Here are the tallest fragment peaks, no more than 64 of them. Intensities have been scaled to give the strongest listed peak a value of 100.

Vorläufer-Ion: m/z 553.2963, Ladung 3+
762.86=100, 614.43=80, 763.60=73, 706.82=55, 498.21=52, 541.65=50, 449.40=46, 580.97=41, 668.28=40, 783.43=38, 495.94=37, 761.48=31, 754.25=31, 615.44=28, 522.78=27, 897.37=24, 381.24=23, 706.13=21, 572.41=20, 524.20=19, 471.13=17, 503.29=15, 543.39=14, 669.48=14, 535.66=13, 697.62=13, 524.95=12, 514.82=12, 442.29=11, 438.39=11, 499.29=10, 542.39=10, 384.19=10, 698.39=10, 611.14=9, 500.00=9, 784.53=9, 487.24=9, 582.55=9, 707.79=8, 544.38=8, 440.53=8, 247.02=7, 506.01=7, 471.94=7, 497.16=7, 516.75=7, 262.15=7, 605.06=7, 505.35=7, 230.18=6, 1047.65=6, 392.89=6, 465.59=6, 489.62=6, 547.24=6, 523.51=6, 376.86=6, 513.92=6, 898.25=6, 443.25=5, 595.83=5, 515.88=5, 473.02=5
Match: (+229.16)-VITAFNDGLNHLD, firm
Chemical formula: C71[13C]4H117N18[15N]O23
Precursor error: -0.2 ppm
Explained intensity: 62%
Backbone bonds with an ion: 11 of 12
Precursor neutral mass: 1656.867 Da
Order not fixed by the main ion series: V1-I2
Assigned peaks:
ion	m/z
y(2)	247.02
b(5)²⁺	381.24
y(3)	384.19
b(6)²⁺	438.39
b(2)	442.29
y(8)²⁺	449.40
b(7)²⁺	495.94
y(4)	498.21
y(4) iso1	499.29
y(9)-H2O²⁺	513.92
y(9)²⁺	522.78
b(8)²⁺	524.20
b(3)	543.39
b(9)²⁺	580.97
b(4)	614.43
b(4) iso1	615.44
y(6)	668.28
y(6) iso1	669.48
b(11)-H2O²⁺	697.62
b(11)²⁺	706.82
b(5)	761.48
b(12)²⁺	762.86
y(7)	783.43
y(7) iso1	784.53
y(8)	897.37
y(8) iso1	898.25
b(8)	1047.65

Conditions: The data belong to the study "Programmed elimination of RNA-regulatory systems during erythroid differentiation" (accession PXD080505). Organisms in this study: Homo sapiens and Mus musculus. Experimental condition: material: sorted blood reticulocytes; method: TMT multiplexed, SPS-MS3 with FAIMS; fraction: BPRP fraction 02. Protease used: trypsin. Ions fragmented via CID. The fragment scans are low resolution (about ±0.5 m/z).